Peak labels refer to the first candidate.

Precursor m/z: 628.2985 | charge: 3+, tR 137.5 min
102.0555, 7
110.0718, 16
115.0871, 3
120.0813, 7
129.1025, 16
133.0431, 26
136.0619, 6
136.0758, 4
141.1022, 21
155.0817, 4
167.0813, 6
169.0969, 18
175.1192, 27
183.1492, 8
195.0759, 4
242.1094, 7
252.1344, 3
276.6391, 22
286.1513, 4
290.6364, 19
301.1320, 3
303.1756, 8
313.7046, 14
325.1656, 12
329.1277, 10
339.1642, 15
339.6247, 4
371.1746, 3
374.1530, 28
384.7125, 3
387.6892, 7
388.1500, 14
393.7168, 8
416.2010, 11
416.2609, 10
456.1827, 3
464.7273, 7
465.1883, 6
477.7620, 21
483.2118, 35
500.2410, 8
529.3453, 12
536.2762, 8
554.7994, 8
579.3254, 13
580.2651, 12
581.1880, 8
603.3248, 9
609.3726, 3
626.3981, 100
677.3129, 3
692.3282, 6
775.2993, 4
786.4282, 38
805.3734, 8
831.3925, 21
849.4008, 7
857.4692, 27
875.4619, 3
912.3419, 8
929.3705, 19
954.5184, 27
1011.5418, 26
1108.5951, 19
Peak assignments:
y1 +R 175.1192
y2 +Q 303.1756
y3 +L 416.2609
y4 +L 529.3453
y5 +P 626.3981
y5^2 313.7046
y6 +C[+57.0215] 786.4282
y6^2 393.7168
y7 +A 857.4692
y8 +P 954.5184
y8^2 477.7620
y9 +G 1011.5418
y10 +P 1108.5951
y10^2 554.7994
y11^2 +P 603.3248
b4 581.1880
b5^2 +P 339.6247
b6 +P 775.2993
b6^2 388.1500
b8 +PG 929.3705
b8^2 465.1883
y2-NH3 286.1513
y5-NH3 609.3726
b4-H3PO4 483.2118
b4-H3PO4^2 242.1094
b5-H3PO4 580.2651
b5-H3PO4^2 290.6364
b6-H3PO4 677.3129
b6-H3PO4^2 339.1642
b7-H3PO4^2 387.6892
b8-H3PO4 831.3925
b8-NH3 912.3419
b8-H3PO4^2 416.2010
b8-H2O^2 456.1827
b9-H3PO4^2 464.7273
b10-H3PO4^2 500.2410
a1 133.0431
PA-CO internal 141.1022
PG internal 155.0817
PA internal 169.0969
PPG internal 252.1344
PAC[+57.0215] internal 329.1277
C[+57.0215]PL internal 371.1746
Rank 1: C[+57.0215]PRS[+79.9663]PPPGPAC[+57.0215]PLLQR
Confidence in the match: almost certain, 99%
Modified residues: carbamidomethylation on C1, phosphorylation on S4 and carbamidomethylation on C11
Calculated mass: 1881.8743 Da
Mass error: -0.3 ppm
Matched intensity: 78%
Species: Homo sapiens
Stretches of unproven order: C1-S4

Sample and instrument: Sample species: Homo sapiens. Experimental condition: health: multiple myeloma; strain: AMO-1; extract: phosphopeptide enrichment (Fe3+-IMAC). enzyme=trypsin. Instrument: Q Exactive Plus; fragmentation: HCD.